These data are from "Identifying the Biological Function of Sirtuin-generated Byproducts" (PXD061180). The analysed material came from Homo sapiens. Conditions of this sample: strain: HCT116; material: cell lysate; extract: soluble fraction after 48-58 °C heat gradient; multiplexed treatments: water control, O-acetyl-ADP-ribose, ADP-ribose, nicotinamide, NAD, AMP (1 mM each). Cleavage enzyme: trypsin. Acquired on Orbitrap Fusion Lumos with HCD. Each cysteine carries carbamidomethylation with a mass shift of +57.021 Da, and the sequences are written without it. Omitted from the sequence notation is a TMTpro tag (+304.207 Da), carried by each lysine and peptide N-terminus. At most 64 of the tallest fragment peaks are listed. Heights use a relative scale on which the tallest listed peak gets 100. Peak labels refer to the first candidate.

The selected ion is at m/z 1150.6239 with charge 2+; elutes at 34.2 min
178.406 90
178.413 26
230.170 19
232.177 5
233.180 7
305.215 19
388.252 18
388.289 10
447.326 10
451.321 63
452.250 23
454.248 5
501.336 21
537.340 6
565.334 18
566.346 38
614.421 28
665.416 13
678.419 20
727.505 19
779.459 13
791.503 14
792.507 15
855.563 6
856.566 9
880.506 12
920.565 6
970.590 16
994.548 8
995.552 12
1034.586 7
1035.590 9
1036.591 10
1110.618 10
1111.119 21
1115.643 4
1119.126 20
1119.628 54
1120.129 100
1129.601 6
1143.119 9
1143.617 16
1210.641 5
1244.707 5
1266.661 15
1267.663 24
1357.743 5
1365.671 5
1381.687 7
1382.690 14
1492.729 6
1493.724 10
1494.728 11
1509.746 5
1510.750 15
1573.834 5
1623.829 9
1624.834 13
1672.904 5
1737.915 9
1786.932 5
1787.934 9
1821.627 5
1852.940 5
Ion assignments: 451.32: y1+ | 566.35: y2+ | 665.42: y3+ | 779.46: y4+ | 880.51: y5+ | 994.55: y6+ | 1266.66: y9+ | 1381.69: y10+ | 1509.75: y11+ | 452.25: b1+ | 565.33: b2+ | 678.42: b3+ | 791.50: b4+ | 1034.59: b6+ | 1492.73: y11-NH3+ | 501.34: b2-CH4SO+ | 614.42: b3-CH4SO+ | 727.51: b4-CH4SO+ | 855.56: b5-CH4SO+ | 970.59: b6-CH4SO+ | 537.34: a2+ | 305.22: cleaved tag | 1035.59: b6+ isotope | 1036.59: b6+ 2nd isotope | 1493.72: y11-NH3+ isotope | 1494.73: y11-NH3+ 2nd isotope
Putative peptide: M[Oxidation]ILIQDGSQNTNVDK
Confidence in the match: confident
Chemical formula: C85[13C]14H168N22[15N]4O33S | Error: -0.3 ppm | Share of listed intensity explained: 40% | Backbone bonds with an ion: 12 of 14 | Source protein: Far upstream element-binding protein 2 (KHSRP, Q92945) | Organism: Homo sapiens | Observed mass: 2299.233 Da | Order not shown by the fragments: G7-Q9